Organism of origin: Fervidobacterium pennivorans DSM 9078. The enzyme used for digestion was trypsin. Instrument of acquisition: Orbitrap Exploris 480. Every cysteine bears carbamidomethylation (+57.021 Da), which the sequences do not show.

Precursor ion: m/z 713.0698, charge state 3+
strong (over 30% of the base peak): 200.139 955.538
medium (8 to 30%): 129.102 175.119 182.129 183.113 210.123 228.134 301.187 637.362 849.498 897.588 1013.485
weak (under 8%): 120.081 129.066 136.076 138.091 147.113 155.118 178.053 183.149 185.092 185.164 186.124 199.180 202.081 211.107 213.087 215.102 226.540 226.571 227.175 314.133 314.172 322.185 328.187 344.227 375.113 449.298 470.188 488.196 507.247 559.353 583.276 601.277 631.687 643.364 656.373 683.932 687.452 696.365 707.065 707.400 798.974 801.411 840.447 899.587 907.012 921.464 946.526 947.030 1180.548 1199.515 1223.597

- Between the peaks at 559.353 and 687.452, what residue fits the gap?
  Between the peaks lies a gap of 128.099, matching lysine (K), for which the residue mass is 128.095.

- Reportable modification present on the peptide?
  No, there is none to report.

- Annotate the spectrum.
  175.12 = y1, 185.09 = PD-CO internal, 186.12 = KG internal, 199.18 = LI-CO internal, 200.14 = a2, 210.12 = b2-H2O, 211.11 = b2-NH3, 213.09 = PD internal, 215.10 = VD internal, 227.18 = LI internal, 228.13 = b2, 314.13 = PDT internal, 344.23 = y6++, 449.30 = y8++, 559.35 = y5, 637.36 = y17+++, 683.93 = y12++, 687.45 = y6, 707.07 = parent-H2O+++, 707.40 = parent-NH3+++, 798.97 = y14++, 849.50 = y15++, 897.59 = y8, 907.01 = y16++, 946.53 = y17-H2O++, 947.03 = y17-NH3++, 955.54 = y17++, 1223.60 = b11-NH3

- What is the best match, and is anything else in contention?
  * QVPDTTEVRVDPIKGTLIR, probability 99%